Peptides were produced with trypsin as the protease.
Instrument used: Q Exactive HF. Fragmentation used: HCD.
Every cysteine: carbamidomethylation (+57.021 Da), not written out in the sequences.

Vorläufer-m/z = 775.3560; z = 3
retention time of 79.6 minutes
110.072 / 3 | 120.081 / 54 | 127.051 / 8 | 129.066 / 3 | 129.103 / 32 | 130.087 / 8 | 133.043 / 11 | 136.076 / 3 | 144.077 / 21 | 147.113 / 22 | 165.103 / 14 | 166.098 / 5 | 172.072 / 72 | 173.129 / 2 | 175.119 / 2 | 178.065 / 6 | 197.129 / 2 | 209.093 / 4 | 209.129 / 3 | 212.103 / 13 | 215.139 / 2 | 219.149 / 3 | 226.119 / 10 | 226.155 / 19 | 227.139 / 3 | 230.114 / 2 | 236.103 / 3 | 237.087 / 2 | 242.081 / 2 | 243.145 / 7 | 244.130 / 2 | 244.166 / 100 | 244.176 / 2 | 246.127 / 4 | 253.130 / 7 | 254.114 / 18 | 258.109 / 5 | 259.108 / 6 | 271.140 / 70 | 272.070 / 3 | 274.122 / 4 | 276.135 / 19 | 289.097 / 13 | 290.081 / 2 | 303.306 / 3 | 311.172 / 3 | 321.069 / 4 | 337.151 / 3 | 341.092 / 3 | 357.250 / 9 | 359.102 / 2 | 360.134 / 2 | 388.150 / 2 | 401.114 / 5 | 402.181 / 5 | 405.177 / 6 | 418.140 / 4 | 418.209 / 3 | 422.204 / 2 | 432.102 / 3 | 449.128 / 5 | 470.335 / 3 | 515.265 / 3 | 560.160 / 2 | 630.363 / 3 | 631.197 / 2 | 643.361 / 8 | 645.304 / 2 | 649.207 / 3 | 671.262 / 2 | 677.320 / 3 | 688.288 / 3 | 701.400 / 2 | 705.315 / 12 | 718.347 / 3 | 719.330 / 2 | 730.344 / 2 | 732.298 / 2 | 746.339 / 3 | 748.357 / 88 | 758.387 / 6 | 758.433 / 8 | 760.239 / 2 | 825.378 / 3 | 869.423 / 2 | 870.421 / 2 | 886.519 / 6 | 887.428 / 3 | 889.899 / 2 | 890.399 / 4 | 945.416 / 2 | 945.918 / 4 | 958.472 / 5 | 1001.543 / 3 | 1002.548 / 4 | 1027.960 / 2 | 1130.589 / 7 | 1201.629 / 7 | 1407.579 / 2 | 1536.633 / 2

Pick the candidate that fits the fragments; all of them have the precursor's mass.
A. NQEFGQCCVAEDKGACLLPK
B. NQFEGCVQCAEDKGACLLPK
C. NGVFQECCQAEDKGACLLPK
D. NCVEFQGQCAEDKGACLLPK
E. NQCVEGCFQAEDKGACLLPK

C; NGVFQECCQAEDKGACLLPK. b and y ions matched in the spectrum: 11 for A, 11 for B, 15 for C, 11 for D and 11 for E.

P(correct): 0.99
Peak identities:
- y1, 147.113
- y2, 244.166
- y3, 357.250
- y4, 470.335
- y5, 630.363
- y6, 701.400
- y8, 886.519
- y9, 1001.543
- y10, 1130.589
- y11, 1201.629
- y14²⁺, 825.378
- y15²⁺, 889.899
- b2, 172.072
- b3, 271.140
- b4, 418.209
- y1-H2O, 129.103
- y1-NH3, 130.087
- y2-H2O, 226.155
- y2-NH3, 227.139
- y16-NH3²⁺, 945.416
- b3-H2O, 253.130
- b3-NH3, 254.114
- a2, 144.077
- a3, 243.145
- GA internal, 129.066
- QE-CO internal, 230.114
- DK internal, 244.130
- CL-CO internal, 246.127
- QE internal, 258.109
- EC-H2O internal, 272.070
- CL internal, 274.122
- FQ internal, 276.135
- CQ internal, 289.097
- EC internal, 290.081
- CC internal, 321.069
- CQA internal, 360.134
- GACL internal, 402.181
- FQE internal, 405.177
- QEC internal, 418.140
- CCQ internal, 449.128
- immonium F, 120.081
- immonium C(cam), 133.043
- y15²⁺ isotope, 890.399
- y16-NH3²⁺ isotope, 945.918
- y9 isotope, 1002.548